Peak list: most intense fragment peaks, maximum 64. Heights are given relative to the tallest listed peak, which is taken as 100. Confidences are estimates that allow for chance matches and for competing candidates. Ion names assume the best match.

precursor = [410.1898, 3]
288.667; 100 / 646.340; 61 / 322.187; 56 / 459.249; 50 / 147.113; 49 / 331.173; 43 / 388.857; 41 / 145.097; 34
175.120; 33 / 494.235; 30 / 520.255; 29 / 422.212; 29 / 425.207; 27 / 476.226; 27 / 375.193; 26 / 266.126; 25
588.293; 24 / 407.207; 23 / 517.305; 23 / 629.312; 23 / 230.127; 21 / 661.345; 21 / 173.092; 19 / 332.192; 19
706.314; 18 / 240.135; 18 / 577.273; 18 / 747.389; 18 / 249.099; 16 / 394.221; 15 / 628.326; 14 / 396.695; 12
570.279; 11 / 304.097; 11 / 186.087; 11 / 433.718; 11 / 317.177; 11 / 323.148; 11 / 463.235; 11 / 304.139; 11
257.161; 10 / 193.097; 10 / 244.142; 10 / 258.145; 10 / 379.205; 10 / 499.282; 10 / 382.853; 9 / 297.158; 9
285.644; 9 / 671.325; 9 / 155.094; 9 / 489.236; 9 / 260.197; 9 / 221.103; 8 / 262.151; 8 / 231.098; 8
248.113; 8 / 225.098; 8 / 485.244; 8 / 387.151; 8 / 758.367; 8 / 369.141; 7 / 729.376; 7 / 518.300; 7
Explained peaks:
175.120: y1
230.127: y3^2+
244.142: b2
285.644: y4-18^2+
322.187: y2
379.205: a3
388.857: precursor-64^3+
407.207: b3
459.249: y3
476.226: b4-18
494.235: b4
570.279: y4-18
577.273: b5-64
588.293: y4
671.325: y5-64
706.314: b6-64
758.367: y6-64
Rank 1: RSYSM(ox)EHFR, probability 99%
Mods: oxidation on M5; Chemical formula: C52H77N17O16S; Bonds covered: 7 of 8; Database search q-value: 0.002; Stretches of unproven order: R1-S2

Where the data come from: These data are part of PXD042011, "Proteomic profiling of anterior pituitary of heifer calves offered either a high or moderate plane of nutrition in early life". The origin of the sample is Bos taurus. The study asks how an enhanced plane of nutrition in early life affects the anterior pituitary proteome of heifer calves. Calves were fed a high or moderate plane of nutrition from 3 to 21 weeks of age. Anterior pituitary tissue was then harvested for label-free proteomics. The sample: material: anterior pituitary; treatment: high plane of nutrition; time: 21 weeks of age. Enzyme used for proteolysis: trypsin. Mass spectrometer: Q Exactive HF. Fragmentation method: HCD.